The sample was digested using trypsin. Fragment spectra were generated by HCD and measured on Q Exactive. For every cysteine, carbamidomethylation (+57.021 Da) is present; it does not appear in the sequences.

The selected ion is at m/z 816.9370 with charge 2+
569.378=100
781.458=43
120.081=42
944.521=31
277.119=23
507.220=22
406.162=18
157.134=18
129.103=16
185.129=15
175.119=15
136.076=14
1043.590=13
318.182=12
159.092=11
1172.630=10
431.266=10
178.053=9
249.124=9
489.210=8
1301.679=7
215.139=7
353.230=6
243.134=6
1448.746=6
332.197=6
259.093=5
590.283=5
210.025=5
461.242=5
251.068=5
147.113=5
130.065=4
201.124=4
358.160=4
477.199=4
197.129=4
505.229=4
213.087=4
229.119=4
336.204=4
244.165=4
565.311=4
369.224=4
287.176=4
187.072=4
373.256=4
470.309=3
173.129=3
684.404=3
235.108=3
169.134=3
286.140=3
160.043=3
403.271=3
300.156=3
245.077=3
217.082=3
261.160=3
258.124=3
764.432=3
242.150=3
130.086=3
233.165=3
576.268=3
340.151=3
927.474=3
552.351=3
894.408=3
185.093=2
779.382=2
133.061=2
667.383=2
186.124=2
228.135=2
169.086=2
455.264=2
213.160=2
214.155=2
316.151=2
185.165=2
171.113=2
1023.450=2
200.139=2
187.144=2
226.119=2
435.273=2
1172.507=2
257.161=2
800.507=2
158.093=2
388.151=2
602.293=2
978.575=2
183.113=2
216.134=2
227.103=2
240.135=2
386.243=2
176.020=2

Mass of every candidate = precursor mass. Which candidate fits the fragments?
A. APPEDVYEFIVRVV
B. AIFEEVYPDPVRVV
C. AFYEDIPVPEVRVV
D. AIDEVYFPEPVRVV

Answer B: AIFEEVYPDPVRVV. b and y ions that find a matching peak: 2 for A, 13 for B, 1 for C and 5 for D.

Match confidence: 99%
Annotation:
120.081 immonium F
136.076 immonium Y
157.134 a2+
169.134 internal-PV-CO
185.093 internal-PD-CO
185.129 b2+
197.129 internal-PV
201.124 internal-EV-CO
213.087 internal-PD
229.119 internal-EV
233.165 internal-IF-CO
249.124 internal-FE-CO
259.093 internal-EE
261.160 internal-IF
277.119 internal-FE
332.197 b3+
340.151 internal-EEV-H2O
353.230 internal-PVR
358.160 internal-EEV
373.256 y3+
388.151 internal-FEE-H2O
406.162 internal-FEE
461.242 b4+
505.229 internal-FEEV
552.351 y5-NH3+
565.311 internal-PDPVR
569.378 y5+
590.283 b5+
667.383 y6-NH3+
684.404 y6+
764.432 y7-NH3+
781.458 y7+
944.521 y8+
1043.590 y9+
1172.630 y10+
1301.679 y11+
1448.746 y12+